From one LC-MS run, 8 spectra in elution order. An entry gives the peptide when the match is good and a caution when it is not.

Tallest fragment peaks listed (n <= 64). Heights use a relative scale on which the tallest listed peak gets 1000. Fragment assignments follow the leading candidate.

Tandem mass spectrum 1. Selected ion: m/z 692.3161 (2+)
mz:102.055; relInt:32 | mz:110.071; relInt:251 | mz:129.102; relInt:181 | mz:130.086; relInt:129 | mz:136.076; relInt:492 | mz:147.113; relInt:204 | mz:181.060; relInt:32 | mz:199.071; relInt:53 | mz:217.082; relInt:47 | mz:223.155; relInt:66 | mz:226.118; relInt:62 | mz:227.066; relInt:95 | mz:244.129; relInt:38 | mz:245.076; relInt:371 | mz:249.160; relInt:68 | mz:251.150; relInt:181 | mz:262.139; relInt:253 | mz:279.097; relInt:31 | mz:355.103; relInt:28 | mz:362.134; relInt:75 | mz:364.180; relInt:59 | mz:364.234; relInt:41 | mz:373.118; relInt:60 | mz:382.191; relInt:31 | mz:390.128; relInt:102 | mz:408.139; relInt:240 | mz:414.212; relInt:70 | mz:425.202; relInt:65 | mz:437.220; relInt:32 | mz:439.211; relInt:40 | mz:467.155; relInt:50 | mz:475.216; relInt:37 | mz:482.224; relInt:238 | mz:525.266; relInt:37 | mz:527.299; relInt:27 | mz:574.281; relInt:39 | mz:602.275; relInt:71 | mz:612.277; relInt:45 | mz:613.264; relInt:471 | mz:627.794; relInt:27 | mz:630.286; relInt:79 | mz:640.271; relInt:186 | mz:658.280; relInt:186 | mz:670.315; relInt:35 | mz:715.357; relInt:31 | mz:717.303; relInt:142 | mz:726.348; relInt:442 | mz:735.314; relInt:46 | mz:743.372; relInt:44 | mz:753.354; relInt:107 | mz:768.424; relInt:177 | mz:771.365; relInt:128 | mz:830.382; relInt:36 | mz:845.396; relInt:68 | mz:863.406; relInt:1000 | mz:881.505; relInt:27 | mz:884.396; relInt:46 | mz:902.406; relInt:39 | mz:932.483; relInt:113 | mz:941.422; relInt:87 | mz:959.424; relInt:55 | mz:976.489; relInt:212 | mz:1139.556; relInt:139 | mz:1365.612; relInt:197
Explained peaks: 863.406 is y7; 136.076 is immonium Y; 613.264 is y5; 726.348 is y6; 245.076 is b2; 262.139 is y2; 110.071 is immonium H; 408.139 is b3; 482.224 is y4; 976.489 is y8; 147.113 is y1; 658.280 is b5; 640.271 is b5-H2O; 129.102 is y1-H2O; 251.150 is internal IH; 1139.556 is y9; 130.086 is y1-NH3; 771.365 is b6; 753.354 is b6-H2O; 390.128 is b3-H2O; 227.066 is b2-H2O; 941.422 is b8-H2O; 630.286 is a5; 414.212 is internal YIH; 845.396 is y7-H2O; 223.155 is internal IH-CO; 425.202 is y3; 959.424 is b8; 467.155 is internal MGYD; 217.082 is a2; 884.396 is b7-H2O; 743.372 is a6; 364.234 is internal IHL; 439.211 is internal HLMG; 902.406 is b7; 244.129 is y2-H2O; 102.055 is a1; 382.191 is internal HLM; 279.097 is internal DY; 527.299 is internal YIHL; 627.794 is y10++
Interpretation: EDYIHLMGYDK
Conf.: 99%
Alternatives: none close

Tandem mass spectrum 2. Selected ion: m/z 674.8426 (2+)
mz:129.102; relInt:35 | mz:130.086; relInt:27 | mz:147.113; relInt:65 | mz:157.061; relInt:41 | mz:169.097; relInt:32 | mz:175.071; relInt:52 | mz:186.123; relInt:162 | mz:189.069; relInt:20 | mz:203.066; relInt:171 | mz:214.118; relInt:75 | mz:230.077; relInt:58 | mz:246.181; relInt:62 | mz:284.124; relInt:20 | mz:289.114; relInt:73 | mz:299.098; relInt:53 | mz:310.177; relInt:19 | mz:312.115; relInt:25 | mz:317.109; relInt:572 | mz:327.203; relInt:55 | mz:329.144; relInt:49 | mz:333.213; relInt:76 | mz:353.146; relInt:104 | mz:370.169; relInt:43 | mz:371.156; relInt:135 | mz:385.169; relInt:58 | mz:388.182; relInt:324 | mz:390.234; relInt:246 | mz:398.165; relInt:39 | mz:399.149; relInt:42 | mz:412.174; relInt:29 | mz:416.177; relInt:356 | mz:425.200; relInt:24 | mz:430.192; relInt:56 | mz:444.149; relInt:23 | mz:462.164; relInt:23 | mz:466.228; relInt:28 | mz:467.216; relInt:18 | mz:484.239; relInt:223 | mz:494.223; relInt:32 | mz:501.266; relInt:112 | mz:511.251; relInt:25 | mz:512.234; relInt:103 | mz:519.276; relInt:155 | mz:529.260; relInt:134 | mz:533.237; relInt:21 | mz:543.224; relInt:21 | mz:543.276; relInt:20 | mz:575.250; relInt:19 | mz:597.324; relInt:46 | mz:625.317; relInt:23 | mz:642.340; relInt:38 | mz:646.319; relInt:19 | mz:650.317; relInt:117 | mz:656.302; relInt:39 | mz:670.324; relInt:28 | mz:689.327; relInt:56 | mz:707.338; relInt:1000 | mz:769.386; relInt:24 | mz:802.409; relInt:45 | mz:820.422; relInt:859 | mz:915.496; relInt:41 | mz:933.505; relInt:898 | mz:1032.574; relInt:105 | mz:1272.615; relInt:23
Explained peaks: 707.338 is y7; 933.505 is y9; 820.422 is y8; 317.109 is b3; 416.177 is b4; 388.182 is a4; 390.234 is y4; 203.066 is b2; 186.123 is internal NV-CO; 519.276 is y5; 529.260 is b5; 650.317 is y6; 501.266 is y5-H2O; 1032.574 is y10; 512.234 is b5-NH3; 333.213 is y3; 214.118 is internal NV; 289.114 is a3; 147.113 is y1; 246.181 is y2; 230.077 is internal DN; 689.327 is y7-H2O; 327.203 is internal NVL; 299.098 is b3-H2O; 175.071 is a2; 329.144 is internal DNV; 802.409 is y8-H2O; 399.149 is b4-NH3; 915.496 is y9-H2O; 398.165 is b4-H2O; 642.340 is b6; 129.102 is y1-H2O; 130.086 is y1-NH3; 511.251 is b5-H2O; 625.317 is b6-NH3; 189.069 is internal GM
Interpretation: SDNVLLGMEGSVK
Conf.: 99%
Alternatives: none close

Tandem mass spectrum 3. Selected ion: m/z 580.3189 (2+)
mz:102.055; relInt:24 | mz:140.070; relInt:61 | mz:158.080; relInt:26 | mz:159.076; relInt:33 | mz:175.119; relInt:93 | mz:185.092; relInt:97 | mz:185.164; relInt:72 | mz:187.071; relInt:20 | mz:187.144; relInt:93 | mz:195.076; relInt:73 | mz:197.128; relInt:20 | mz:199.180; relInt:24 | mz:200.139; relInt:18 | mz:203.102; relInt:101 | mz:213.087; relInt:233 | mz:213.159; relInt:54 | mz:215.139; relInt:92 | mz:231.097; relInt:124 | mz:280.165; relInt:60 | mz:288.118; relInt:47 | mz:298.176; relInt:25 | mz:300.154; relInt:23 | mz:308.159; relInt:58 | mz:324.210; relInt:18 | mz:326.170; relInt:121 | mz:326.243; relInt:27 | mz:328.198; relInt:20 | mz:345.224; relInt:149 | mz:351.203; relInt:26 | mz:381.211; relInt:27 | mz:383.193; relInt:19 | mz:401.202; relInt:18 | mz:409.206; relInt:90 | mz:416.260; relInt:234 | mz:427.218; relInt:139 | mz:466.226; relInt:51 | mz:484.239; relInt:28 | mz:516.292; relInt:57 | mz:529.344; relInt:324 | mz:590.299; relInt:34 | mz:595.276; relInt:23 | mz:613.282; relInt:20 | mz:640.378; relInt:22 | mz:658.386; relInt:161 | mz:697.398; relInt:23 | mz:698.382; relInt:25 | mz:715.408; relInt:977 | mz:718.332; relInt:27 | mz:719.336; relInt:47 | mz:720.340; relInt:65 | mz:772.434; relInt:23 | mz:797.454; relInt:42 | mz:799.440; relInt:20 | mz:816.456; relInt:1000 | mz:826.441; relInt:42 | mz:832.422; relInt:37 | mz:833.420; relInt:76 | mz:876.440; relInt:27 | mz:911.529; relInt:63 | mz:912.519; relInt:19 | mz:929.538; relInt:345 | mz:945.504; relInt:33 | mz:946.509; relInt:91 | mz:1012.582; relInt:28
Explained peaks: 816.456 is y8; 715.408 is y7; 929.538 is y9; 529.344 is y5; 416.260 is y4; 213.087 is b2-H2O; 658.386 is y6; 345.224 is y3; 427.218 is b4-H2O; 231.097 is b2; 326.170 is b3-H2O; 203.102 is a2; 187.144 is internal TL-CO; 175.119 is y1; 215.139 is internal TL; 911.529 is y9-H2O; 288.118 is internal TGE; 159.076 is internal TG; 484.239 is b5-H2O; 1012.582 is y10-H2O; 698.382 is y7-NH3; 102.055 is a1; 697.398 is y7-H2O; 300.154 is internal GEL; 640.378 is y6-H2O; 197.128 is internal TL-H2O; 613.282 is b6-H2O; 187.071 is internal GE; 328.198 is y3-NH3; 912.519 is y9-NH3; 401.202 is internal LTGE
Interpretation: ETLTGELAGLR
Conf.: 99%
Alternatives: none close

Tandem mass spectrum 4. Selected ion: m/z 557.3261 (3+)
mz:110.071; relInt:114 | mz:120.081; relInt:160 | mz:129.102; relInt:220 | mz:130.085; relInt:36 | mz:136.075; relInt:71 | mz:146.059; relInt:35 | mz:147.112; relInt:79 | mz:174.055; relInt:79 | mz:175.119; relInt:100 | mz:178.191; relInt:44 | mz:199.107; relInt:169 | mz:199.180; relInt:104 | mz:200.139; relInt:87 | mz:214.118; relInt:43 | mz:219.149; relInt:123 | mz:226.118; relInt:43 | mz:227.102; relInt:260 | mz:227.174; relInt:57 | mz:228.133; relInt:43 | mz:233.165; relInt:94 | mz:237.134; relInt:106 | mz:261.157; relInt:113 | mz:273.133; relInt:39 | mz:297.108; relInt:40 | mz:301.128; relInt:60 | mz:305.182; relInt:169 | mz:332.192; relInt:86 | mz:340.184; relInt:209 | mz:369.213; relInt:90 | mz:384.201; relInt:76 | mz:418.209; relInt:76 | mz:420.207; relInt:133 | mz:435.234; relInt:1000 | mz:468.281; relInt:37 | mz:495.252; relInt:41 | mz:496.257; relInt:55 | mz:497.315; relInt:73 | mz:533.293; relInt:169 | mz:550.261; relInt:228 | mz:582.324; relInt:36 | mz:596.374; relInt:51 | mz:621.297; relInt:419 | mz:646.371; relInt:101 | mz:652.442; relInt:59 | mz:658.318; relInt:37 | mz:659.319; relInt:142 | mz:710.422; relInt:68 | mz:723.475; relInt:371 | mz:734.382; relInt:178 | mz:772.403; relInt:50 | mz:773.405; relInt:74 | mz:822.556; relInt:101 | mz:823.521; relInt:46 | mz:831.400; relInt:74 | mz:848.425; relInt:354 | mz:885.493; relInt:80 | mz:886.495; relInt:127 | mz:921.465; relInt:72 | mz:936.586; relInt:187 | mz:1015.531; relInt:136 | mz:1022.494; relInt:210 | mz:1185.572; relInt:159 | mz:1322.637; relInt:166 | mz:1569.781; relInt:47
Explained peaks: 435.234 is y3; 621.297 is y5; 723.475 is b7; 848.425 is y7; 550.261 is y4; 936.586 is b9; 734.382 is y6; 199.180 is a2; 175.119 is y1; 369.213 is internal PSLA; 200.139 is internal NL-CO; 418.209 is y3-NH3; 831.400 is y7-NH3; 136.075 is immonium Y; 652.442 is b6; 227.174 is b2; 214.118 is internal VN; 228.133 is internal NL; 468.281 is internal PSLAV; 582.324 is internal PSLAVN
Interpretation: LLKPSLAVNLADPYR
Conf.: 99%
Alternatives: none close

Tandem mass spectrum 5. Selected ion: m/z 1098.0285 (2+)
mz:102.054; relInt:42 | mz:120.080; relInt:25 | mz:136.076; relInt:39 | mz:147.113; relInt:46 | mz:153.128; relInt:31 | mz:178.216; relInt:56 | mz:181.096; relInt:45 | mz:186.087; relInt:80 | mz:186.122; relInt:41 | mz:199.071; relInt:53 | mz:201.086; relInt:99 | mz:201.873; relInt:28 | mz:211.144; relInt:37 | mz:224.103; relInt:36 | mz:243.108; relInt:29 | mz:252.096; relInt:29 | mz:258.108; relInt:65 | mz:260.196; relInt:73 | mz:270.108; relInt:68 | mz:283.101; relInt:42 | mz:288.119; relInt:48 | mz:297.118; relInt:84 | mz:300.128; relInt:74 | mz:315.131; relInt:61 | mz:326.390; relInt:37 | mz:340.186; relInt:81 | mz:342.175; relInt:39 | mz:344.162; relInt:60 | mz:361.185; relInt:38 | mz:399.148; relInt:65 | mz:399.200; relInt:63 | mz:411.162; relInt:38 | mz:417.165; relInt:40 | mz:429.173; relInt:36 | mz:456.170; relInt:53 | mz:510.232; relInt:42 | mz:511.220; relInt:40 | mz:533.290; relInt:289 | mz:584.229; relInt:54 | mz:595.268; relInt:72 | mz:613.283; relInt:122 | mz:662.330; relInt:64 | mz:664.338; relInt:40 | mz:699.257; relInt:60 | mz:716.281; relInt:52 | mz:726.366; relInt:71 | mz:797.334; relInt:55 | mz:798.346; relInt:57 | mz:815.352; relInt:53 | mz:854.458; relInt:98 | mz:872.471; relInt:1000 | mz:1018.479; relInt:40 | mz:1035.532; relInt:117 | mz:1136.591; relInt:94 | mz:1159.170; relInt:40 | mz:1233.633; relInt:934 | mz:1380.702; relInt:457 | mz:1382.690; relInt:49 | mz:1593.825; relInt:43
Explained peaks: 872.471 is y8; 1233.633 is y11; 1380.702 is y12; 533.290 is y5; 613.283 is internal PLEGSE; 1035.532 is y9; 201.086 is internal AE; 854.458 is y8-H2O; 1136.591 is y10; 297.118 is internal EGQ-H2O; 340.186 is internal PLE; 186.087 is internal GQ; 300.128 is internal GQN; 260.196 is y2; 270.108 is b3-H2O; 399.148 is b4-H2O; 258.108 is internal AEG; 662.330 is y6; 399.200 is internal GQNV; 315.131 is internal EGQ; 699.257 is b7-NH3; 797.334 is b8-H2O; 584.229 is b6-H2O; 199.071 is b2-H2O; 456.170 is b5-H2O; 815.352 is b8; 716.281 is b7; 288.119 is b3; 147.113 is y1; 1593.825 is y14; 102.054 is a1; 417.165 is b4; 136.076 is immonium Y; 342.175 is internal QNV; 361.185 is internal NVF; 211.144 is internal PL; 429.173 is internal EGQN; 243.108 is internal QN; 120.080 is immonium F
Interpretation: ESAEGQNVFPTYPLEGSELK
Conf.: 99%
Alternatives: none close

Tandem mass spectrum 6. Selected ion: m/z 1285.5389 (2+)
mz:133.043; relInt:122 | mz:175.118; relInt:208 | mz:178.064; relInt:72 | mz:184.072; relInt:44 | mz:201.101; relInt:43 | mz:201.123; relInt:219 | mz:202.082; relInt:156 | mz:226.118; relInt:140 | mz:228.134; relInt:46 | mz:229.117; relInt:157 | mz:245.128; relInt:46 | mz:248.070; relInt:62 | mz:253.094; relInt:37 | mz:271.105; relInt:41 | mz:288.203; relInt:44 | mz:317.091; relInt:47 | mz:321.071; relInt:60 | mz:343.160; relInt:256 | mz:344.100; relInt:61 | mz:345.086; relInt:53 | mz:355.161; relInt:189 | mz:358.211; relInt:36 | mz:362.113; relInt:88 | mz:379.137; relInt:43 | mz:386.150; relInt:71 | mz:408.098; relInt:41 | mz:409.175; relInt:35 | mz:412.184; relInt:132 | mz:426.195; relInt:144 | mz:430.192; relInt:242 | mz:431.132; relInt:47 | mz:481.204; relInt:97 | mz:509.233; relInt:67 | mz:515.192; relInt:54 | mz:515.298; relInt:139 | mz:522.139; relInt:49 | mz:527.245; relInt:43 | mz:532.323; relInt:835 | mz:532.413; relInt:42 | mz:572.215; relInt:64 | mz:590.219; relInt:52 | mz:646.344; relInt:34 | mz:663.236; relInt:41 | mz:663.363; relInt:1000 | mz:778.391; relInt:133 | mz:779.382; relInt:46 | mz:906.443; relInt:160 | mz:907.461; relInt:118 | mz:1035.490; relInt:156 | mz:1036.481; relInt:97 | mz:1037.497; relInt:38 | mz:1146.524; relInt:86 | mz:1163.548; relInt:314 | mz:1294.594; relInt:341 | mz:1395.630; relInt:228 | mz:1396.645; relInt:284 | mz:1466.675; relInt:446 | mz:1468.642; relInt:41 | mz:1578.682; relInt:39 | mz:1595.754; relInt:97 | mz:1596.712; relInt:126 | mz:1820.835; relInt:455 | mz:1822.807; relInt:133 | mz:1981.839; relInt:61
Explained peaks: 663.363 is y5; 532.323 is y4; 1820.835 is y15; 1466.675 is y12; 1294.594 is y10; 1163.548 is y9; 343.160 is b3; 430.192 is b4; 1395.630 is y11; 201.123 is a2; 175.118 is y1; 355.161 is internal PQE; 906.443 is y7; 229.117 is b2; 1035.490 is y8; 202.082 is internal NS; 426.195 is internal PQEA; 226.118 is internal PQ; 515.298 is y4-NH3; 778.391 is y6; 412.184 is b4-H2O; 133.043 is immonium C(cam); 362.113 is internal NSC[+57.0215]; 1146.524 is y9-NH3; 386.150 is internal C[+57.0215]PQ; 572.215 is b5-H2O; 248.070 is internal SC[+57.0215]; 344.100 is internal NSC[+57.0215]-H2O; 321.071 is internal C[+57.0215]C[+57.0215]; 515.192 is internal C[+57.0215]PQE; 590.219 is b5; 522.139 is internal NSC[+57.0215]C[+57.0215]; 228.134 is internal IN; 245.128 is internal PF; 288.203 is y2; 184.072 is internal NS-H2O; 527.245 is internal PQEAT; 408.098 is internal SC[+57.0215]C[+57.0215]; 1578.682 is y13-NH3; 358.211 is internal PFL; 646.344 is y5-NH3
Interpretation: DINSC[+57.0215]C[+57.0215]PQEATMQEQDMPFLR
Conf.: 99%
Alternatives: none close

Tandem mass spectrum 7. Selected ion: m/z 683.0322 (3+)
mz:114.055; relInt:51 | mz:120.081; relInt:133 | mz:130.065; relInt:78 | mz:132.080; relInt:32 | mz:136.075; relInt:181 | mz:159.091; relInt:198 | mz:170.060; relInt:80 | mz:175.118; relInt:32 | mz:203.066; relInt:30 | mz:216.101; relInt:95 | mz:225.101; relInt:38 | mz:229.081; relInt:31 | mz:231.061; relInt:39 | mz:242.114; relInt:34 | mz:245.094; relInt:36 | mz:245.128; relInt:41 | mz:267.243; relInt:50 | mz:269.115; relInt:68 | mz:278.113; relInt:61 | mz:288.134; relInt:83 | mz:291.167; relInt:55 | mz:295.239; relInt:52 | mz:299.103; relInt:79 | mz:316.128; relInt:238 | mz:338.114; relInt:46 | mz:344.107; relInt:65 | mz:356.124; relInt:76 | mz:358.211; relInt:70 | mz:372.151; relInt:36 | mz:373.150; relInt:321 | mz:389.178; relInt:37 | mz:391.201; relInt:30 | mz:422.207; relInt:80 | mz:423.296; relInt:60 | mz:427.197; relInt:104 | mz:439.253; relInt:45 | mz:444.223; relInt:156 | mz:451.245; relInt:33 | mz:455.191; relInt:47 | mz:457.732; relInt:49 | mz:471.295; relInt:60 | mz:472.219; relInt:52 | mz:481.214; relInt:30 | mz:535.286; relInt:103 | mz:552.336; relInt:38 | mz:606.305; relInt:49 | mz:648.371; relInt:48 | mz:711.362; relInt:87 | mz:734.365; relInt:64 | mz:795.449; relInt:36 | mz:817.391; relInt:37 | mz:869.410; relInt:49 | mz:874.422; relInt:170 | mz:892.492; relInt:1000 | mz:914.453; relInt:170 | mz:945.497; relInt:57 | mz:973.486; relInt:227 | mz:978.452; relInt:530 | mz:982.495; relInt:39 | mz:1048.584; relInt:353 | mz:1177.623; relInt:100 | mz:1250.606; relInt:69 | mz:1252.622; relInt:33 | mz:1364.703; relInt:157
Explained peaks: no ion series assigned
Interpretation: not identified

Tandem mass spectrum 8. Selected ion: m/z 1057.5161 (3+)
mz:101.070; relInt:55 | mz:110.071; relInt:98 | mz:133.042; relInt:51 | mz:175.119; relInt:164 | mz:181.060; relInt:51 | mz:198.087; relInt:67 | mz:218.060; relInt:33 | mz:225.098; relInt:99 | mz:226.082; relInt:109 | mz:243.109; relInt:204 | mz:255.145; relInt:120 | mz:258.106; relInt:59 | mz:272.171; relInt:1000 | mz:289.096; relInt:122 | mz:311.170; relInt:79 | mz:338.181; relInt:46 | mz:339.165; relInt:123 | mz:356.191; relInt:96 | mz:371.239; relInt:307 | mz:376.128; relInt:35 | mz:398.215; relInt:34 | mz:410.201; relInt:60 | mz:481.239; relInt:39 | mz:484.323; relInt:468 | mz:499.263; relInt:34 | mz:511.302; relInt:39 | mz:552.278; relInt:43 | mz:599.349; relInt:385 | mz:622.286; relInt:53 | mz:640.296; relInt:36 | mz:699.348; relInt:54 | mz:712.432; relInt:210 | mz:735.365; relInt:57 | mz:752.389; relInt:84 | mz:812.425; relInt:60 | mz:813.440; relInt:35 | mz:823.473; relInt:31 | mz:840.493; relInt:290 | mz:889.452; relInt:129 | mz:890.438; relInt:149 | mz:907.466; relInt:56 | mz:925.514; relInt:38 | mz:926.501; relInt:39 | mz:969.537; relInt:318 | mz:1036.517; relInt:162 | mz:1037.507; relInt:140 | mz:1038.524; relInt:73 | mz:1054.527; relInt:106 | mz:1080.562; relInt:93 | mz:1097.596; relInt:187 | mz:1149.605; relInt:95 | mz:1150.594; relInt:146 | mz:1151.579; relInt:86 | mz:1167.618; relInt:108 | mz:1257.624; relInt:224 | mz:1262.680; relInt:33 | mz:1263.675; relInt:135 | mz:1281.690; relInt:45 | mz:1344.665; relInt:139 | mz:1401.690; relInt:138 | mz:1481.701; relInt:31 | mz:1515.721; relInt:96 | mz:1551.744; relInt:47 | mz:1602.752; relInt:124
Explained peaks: 272.171 is y2; 484.323 is y4; 599.349 is y5; 969.537 is y8; 371.239 is y3; 840.493 is y7; 1257.624 is y10; 712.432 is y6; 243.109 is b2; 1097.596 is y9; 175.119 is y1; 1036.517 is b9-H2O; 890.438 is b8-NH3; 1150.594 is b10-NH3; 1037.507 is b9-NH3; 1344.665 is y11; 1401.690 is y12; 1263.675 is b11-NH3; 889.452 is b8-H2O; 1602.752 is y14; 339.165 is b3-NH3; 289.096 is internal C[+57.0215]Q; 255.145 is y2-NH3; 226.082 is b2-NH3; 1167.618 is b10; 1054.527 is b9; 225.098 is b2-H2O; 110.071 is immonium H; 356.191 is b3; 1515.721 is y13; 1149.605 is b10-H2O; 1080.562 is y9-NH3; 752.389 is b7-H2O; 410.201 is b4-NH3; 258.106 is internal QE; 907.466 is b8; 101.070 is a1; 133.042 is immonium C(cam); 1551.744 is b14-NH3; 338.181 is b3-H2O; 481.239 is internal ETLH; 511.302 is internal LHFL; 640.296 is b6-NH3; 376.128 is internal SC[+57.0215]Q; 398.215 is internal LHF; 499.263 is internal TLHF; 218.060 is internal C[+57.0215]G; 1262.680 is b11-H2O; 823.473 is y7-NH3
Interpretation: QNIAETLHFLLC[+57.0215]GASNGSC[+57.0215]QEQIDLVPR
Conf.: 99%
Alternatives: none close

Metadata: Protease used: trypsin. Acquisition instrument: Orbitrap Fusion Lumos.